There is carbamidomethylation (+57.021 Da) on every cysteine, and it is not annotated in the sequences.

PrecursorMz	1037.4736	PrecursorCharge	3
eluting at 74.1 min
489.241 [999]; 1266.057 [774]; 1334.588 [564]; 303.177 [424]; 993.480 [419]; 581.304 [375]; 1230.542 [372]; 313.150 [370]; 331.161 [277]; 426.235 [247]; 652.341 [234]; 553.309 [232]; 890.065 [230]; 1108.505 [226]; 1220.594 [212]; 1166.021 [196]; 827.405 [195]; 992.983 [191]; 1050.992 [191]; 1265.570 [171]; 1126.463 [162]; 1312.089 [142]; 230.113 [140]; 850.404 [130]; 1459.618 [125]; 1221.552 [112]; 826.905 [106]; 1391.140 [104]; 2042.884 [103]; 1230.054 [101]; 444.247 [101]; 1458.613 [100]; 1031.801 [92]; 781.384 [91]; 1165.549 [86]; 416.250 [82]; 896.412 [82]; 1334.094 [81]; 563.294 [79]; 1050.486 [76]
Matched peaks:
m/z 303.177: y2+ +QR
m/z 489.241: y4+ +GE
m/z 850.404: y7+ +VFD
m/z 826.905: y14++
m/z 992.983: y17++ +FGQ
m/z 1050.486: y18++ +D
m/z 1265.570: y22++
m/z 1334.094: y23++ +H
m/z 230.113: b3+ +SAA
m/z 331.161: b4+ +T
m/z 444.247: b5+ +L
m/z 581.304: b6+ +H
m/z 652.341: b7+ +A
m/z 781.384: b8+ +E
m/z 896.412: b9+ +D
m/z 1126.463: b11+ +DD
m/z 1458.613: b14+ +FGQ
m/z 313.150: b4-H2O+
m/z 426.235: b5-H2O+
m/z 563.294: b6-H2O+
m/z 416.250: a5+
m/z 553.309: a6+
m/z 1031.801: parent-NH3+++
m/z 827.405: y14++ isotope
m/z 993.480: y17++ isotope
m/z 1459.618: b14+ isotope
Shortlist:
- SAATLHAEDDDFGQPGTLYRDVFDGEQR - 90%
PTMs: none
Calculated monoisotopic mass: 3109.4013 Da
Error: -0.8 ppm
Measured neutral mass: 3109.399 Da

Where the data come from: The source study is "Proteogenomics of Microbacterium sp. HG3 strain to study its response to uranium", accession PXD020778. The analysed material came from Microbacterium sp. Recorded for this sample: strain: HG3. The protease used was trypsin. Acquired on Q Exactive HF.